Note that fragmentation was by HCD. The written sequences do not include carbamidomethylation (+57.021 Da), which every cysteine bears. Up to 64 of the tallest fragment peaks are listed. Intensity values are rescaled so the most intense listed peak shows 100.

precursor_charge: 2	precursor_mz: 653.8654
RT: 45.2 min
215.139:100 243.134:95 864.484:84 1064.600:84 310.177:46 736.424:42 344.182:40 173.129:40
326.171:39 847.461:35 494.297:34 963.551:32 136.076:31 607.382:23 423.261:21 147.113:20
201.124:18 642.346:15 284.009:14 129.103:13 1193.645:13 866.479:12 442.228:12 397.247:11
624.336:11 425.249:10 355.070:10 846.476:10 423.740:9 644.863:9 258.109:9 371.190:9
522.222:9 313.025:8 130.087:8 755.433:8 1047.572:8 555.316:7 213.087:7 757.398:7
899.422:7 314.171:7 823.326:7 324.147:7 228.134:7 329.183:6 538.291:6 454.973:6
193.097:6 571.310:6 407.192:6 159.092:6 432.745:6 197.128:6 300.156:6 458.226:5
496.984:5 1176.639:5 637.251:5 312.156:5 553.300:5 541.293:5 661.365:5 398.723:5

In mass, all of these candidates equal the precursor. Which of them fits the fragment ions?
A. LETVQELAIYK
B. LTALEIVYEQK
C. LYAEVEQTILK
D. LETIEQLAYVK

Answer: A, LETVQELAIYK. Matching the b and y ions to the spectrum gives 14 for A, 3 for B, 2 for C and 6 for D.

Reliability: very high
Ion assignments:
215.139 a2
243.134 b2
864.484 y7
1064.600 y9
310.177 y2
736.424 y6
344.182 b3
173.129 internal TV-CO
326.171 b3-H2O
847.461 y7-NH3
494.297 y4
963.551 y8
136.076 Y immonium
607.382 y5
423.261 y3
147.113 y1
201.124 internal TV
129.103 y1-H2O
1193.645 y10
442.228 internal QELA
846.476 y7-H2O
423.740 y7-H2O++
644.863 prec-H2O++
258.109 internal QE
371.190 internal QEL
130.087 y1-NH3
1047.572 y9-NH3
314.171 internal ELA
228.134 internal VQ
329.183 internal TVQ
571.310 b5
432.745 y7++
458.226 internal ETVQ
553.300 b5-H2O